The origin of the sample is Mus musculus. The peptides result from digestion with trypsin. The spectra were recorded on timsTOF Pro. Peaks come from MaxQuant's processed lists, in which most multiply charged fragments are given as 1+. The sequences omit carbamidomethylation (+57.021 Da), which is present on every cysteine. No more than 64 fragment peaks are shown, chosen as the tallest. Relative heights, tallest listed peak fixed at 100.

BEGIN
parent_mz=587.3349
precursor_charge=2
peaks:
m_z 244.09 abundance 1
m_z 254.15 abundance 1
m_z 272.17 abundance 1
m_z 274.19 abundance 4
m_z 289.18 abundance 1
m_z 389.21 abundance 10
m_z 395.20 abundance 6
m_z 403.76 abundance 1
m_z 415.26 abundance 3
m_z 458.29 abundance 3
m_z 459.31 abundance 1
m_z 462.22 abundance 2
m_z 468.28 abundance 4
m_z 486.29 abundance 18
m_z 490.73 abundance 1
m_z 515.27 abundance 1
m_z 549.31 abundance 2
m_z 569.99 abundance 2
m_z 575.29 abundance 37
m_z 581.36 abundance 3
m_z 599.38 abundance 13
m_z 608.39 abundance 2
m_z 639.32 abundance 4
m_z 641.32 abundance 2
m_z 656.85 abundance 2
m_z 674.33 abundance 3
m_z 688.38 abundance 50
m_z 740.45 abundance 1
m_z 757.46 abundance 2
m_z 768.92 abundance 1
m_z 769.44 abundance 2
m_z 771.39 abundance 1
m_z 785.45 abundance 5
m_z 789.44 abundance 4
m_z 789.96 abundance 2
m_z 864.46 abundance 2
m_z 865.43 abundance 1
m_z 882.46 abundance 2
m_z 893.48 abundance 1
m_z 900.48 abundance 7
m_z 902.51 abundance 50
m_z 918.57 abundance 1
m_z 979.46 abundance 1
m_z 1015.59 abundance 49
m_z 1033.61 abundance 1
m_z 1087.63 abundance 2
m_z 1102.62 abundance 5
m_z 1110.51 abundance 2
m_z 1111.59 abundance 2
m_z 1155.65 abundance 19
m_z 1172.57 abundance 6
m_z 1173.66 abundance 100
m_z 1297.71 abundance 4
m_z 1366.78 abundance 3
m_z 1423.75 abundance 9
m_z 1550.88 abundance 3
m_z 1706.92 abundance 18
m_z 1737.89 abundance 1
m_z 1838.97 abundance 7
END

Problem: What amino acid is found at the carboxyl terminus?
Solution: R = arginine.

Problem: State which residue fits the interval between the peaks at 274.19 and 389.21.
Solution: The spacing of 115.02 matches aspartate (D), whose residue mass is 115.03.

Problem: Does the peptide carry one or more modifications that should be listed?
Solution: Yes; hydroxyisobutyrylation on K4.

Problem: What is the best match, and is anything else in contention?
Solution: ASIK[+86.0368]LWDVR
Probability: 90%
Not ruled out: nothing close

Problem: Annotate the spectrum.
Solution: 254.15 (b3-H2O), 274.19 (y2), 389.21 (y3), 415.26 (int. SIK[+86.0368]), 458.29 (a4), 468.28 (b4-H2O), 486.29 (b4), 575.29 (y4), 581.36 (b5-H2O), 599.38 (b5), 688.38 (y5), 757.46 (a6), 785.45 (b6), 882.46 (b7-H2O), 900.48 (b7), 902.51 (y6), 1015.59 (y7), 1102.62 (y8), 1173.66 (prec)

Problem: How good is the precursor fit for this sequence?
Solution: Against the calculated m/z of 587.3350, the error is -0.1 ppm.

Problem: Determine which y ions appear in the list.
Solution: y2, y3, y4, y5, y6, y7 and y8.